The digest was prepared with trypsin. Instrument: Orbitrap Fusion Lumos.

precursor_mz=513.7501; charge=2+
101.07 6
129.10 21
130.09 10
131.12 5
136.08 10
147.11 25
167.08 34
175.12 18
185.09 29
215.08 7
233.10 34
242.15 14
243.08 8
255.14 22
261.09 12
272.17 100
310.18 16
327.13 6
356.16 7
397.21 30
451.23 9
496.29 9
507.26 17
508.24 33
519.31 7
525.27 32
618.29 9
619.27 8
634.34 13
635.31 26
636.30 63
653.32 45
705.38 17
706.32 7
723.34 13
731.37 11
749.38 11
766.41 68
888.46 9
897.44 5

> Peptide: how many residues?
It has 8 residues.

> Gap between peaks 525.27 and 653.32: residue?
The match is glutamine (Q): gap 128.05, residue mass 128.06.

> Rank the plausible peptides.
* EMLQQSYK: firm, 99%

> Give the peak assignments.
[(147.11, "y1"), (310.18, "y2"), (397.21, "y3"), (525.27, "y4"), (653.32, "y5"), (766.41, "y6"), (897.44, "y7"), (261.09, "b2"), (129.10, "y1-18"), (130.09, "y1-17"), (507.26, "y4-18"), (508.24, "y4-17"), (635.31, "y5-18"), (636.30, "y5-17"), (749.38, "y6-17"), (243.08, "b2-18"), (356.16, "b3-18"), (233.10, "a2"), (242.15, "int(LQ)"), (136.08, "immonium Y")]

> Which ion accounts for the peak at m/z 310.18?
Identity of m/z 310.18: y2 - the last 2 residues (YK), charge 1+.

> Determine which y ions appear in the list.
y1, y2, y3, y4, y5, y6 and y7.